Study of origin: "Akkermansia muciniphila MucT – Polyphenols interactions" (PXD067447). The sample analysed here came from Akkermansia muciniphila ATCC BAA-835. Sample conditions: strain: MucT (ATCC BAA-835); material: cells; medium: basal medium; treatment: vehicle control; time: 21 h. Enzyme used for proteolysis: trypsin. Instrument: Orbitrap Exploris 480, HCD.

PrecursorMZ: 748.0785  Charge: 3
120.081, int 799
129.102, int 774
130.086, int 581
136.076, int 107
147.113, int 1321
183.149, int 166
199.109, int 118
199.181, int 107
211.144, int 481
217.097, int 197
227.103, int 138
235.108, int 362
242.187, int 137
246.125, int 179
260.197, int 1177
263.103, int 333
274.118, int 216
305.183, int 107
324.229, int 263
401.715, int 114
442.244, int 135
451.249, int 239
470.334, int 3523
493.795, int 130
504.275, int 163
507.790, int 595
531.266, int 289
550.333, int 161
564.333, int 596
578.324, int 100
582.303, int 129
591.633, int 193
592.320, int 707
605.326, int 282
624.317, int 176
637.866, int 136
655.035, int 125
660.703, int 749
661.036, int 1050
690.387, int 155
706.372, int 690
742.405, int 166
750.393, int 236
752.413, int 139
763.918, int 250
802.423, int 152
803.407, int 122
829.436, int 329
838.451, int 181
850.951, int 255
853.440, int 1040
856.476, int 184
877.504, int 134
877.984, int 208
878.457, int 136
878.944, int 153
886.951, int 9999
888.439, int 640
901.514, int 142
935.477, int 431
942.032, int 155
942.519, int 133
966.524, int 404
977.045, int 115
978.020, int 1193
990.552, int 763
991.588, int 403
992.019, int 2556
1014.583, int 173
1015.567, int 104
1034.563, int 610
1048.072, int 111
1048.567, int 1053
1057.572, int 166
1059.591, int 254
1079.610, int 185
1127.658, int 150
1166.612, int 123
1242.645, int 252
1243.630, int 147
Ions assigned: 147.113 is y1 | 260.197 is y2 | 470.334 is y4 | 1059.591 is y9 | 856.476 is y16^2 | 274.118 is b2 | 531.266 is b4 | 592.320 is b11^2 | 690.387 is b13^2 | 763.918 is b14^2 | 829.436 is b15^2 | 886.951 is b16^2 | 935.477 is b17^2 | 992.019 is b18^2 | 1048.567 is b19^2 | 129.102 is y1-18 | 130.086 is y1-17 | 242.187 is y2-18 | 1166.612 is b11-17 | 246.125 is a2 | 742.405 is precursor-17^3 | 183.149 is internal PL-28 | 211.144 is internal PL | 324.229 is internal PLI | 120.081 is imm F
Candidate: SWTRPLASAGRPVFMDPLIK
Reliability: 99%
Modifications: none
Elemental formula: C103H164N28O26S
Theoretical neutral mass: 2241.2092 Da
Bonds covered: 10 of 19
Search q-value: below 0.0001
Protein's organism: Akkermansia muciniphila
Precursor neutral mass: 2241.214 Da
Order not shown by the fragments: S1-W2, T3-R4, P5-R11, P12-V13
Likely also present: FDPESFRGKVLIFTTAQSAK/3 at m/z 748.07, with 263.103 is b2 | 305.183 is y3 | 504.275 is y5 | 605.326 is y6 | 706.372 is y7 | 853.440 is y8 | 966.524 is y9 | 1079.610 is y10